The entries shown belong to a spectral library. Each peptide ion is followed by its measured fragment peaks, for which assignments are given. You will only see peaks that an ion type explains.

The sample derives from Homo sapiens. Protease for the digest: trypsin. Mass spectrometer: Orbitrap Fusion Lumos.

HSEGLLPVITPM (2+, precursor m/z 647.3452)
247.110 100 y2+
348.160 15 y3+
367.694 13 b7++
524.239 12 b5+
637.328 35 b6+
833.450 16 b8+
946.541 18 b9+
1047.580 13 b10+
Posterior probability: 0.99

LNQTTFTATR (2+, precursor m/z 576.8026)
120.080 5 immonium F
175.118 14 y1+
200.139 7 a2+
211.107 17 b2-NH3+
212.104 4 QT-H2O internal
228.134 33 b2+
230.113 4 QT internal
243.108 14 NQ internal
276.166 10 y2+
339.166 9 b3-NH3+
347.204 15 y3+
356.193 13 b3+
448.251 31 y4+
454.235 21 y8-H2O++
511.254 6 y9-H2O++
568.290 5 parent-NH3++
595.319 48 y5+
696.365 86 y6+
779.402 5 y7-H2O+
797.412 100 y7+
907.460 11 y8-H2O+
908.448 15 y8-NH3+
925.470 75 y8+
1022.486 6 y9-NH3+
1039.513 14 y9+
Posterior probability: 0.99

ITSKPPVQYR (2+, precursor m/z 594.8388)
136.075 2 immonium Y
175.118 8 y1+
187.143 6 a2+
197.128 3 b2-H2O+
215.137 5 b2+
284.159 6 b3-H2O+
317.182 6 TSK internal
380.211 17 y6++
538.302 3 y9++
662.363 10 y5+
759.414 100 y6+
974.540 12 y8+
Posterior probability: 0.99